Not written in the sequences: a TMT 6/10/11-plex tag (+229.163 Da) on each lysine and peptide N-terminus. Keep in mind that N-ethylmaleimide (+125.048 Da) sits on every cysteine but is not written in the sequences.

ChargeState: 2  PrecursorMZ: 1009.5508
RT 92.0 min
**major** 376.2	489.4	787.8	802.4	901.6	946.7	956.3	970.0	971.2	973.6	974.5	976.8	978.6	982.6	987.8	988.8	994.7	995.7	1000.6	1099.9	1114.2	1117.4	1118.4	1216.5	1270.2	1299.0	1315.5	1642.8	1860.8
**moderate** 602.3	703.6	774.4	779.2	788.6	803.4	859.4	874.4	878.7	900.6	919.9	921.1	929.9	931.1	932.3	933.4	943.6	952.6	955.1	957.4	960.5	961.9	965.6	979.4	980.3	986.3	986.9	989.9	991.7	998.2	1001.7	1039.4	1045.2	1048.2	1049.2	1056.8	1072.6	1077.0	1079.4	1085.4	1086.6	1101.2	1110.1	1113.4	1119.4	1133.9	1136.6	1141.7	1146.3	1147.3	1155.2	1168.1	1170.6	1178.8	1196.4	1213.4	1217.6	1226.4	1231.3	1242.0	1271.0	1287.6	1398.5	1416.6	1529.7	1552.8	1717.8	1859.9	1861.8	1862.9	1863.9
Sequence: no confident match
Measured neutral mass: 2017.087 Da

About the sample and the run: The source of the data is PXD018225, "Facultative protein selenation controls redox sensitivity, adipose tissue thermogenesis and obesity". Species sampled: Mus musculus. The protease here was trypsin. Peptides were fragmented with CID and the spectra were recorded on LTQ Orbitrap Velos. Fragment masses are of low resolution, good to about 0.5 m/z.